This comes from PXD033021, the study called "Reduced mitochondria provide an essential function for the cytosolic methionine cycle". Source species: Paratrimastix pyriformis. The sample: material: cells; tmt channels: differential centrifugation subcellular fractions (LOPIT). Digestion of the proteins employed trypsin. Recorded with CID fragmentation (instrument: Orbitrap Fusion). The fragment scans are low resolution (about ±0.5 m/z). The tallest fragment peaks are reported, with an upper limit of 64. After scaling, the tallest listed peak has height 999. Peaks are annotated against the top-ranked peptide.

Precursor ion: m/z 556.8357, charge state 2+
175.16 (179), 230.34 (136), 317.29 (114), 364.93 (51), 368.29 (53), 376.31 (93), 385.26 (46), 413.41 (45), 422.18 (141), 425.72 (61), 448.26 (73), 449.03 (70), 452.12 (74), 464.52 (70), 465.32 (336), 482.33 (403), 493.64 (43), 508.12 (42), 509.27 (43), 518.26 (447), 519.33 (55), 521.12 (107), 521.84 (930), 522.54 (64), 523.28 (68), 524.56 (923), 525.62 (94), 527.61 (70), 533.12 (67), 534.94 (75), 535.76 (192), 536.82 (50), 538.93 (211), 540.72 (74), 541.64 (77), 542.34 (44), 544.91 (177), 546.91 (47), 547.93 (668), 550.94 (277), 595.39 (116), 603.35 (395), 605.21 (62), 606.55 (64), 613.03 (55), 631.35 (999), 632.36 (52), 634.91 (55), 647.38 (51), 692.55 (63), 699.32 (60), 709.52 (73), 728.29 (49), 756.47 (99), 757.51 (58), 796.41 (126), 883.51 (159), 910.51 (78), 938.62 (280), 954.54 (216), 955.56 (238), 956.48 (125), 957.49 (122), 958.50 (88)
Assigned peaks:
* 175.16 = y1 +R
* 385.26 = y3 +PL
* 482.33 = y4 +P
* 595.39 = y5 +I
* 709.52 = y6 +N
* 796.41 = y7 +S
* 317.29 = b1 +[TMT6plex]-S
* 518.26 = b3 +SN
* 631.35 = b4 +I
* 728.29 = b5 +P
* 938.62 = b7 +PL
* 368.29 = y3-NH3
* 465.32 = y4-NH3
* 376.31 = a2
* 547.93 = precursor-H2O(2+)
* 519.33 = b3+i
* 632.36 = b4+i
Sequences that fit:
* [TMT6plex]-SSNIPPLR, confident, 99%
Mods: a TMT 6/10/11-plex tag on the N-terminus | Theoretical neutral mass: 1111.6552 Da | Precursor mass error: +1.4 ppm | Intensity explained: 39% | Neutral mass: 1111.657 Da | Order taken from the database: P6-L7